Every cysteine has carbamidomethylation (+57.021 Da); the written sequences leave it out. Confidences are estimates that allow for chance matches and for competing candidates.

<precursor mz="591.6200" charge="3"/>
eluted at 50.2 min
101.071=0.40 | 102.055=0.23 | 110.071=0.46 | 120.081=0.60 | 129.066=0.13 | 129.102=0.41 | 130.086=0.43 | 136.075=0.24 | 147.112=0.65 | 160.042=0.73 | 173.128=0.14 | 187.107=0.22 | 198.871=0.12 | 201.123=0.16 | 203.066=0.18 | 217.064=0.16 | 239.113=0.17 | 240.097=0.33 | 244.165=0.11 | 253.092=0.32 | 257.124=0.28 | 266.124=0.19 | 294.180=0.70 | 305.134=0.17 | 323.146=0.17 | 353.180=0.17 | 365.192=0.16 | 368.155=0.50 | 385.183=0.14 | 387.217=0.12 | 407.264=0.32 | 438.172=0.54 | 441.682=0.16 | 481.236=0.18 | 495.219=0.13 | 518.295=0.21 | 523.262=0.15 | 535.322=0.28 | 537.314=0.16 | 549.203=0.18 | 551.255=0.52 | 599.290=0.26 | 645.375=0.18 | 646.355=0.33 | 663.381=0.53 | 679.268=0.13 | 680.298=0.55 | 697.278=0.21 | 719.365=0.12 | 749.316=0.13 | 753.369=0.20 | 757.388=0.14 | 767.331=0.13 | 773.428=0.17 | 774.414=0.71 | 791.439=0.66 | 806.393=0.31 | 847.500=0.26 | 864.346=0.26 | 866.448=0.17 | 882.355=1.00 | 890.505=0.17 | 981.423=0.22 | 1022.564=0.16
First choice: GQHDLESDVQQQLFK as its M+1 isotope
Est. probability: 90%
Modified residues: none | Elemental formula: C76H118N22O27 | Explained intensity: 66% | Source protein: Ubiquitin carboxyl-terminal hydrolase 24 (USP24, Q9UPU5) | Observed mass: 1771.838 Da (M+1 peak) | Stretches of unproven order: G1-H3
Annotation: 882.36 b8, 774.41 y6-NH3, 294.18 y2, 791.44 y6, 147.11 y1, 120.08 Imm-F, 680.30 b6, 438.17 b4, 663.38 y5, 551.26 b5, 110.07 Imm-H, 130.09 y1-NH3, 129.10 y1-H2O, 101.07 Imm-Q, 646.36 y5-NH3, 253.09 int HD, 407.26 y3, 257.12 int QQ, 535.32 y4, 864.35 b8-H2O, 102.06 Imm-E, 981.42 b9, 518.30 y4-NH3, 266.12 int QH, 203.07 int SD, 890.51 y7, 323.15 b3, 305.13 b3-H2O, 441.68 b8 2+, 523.26 a5, 385.18 int QQQ, 767.33 b7, 749.32 b7-H2O, 495.22 int HDLE

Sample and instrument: The sample originates from Homo sapiens. Sample conditions: strain: HEK293; material: cells; extract: total proteome; method: SILAC labelling; fraction: 02. Protease: trypsin. Fragmentation mode: HCD.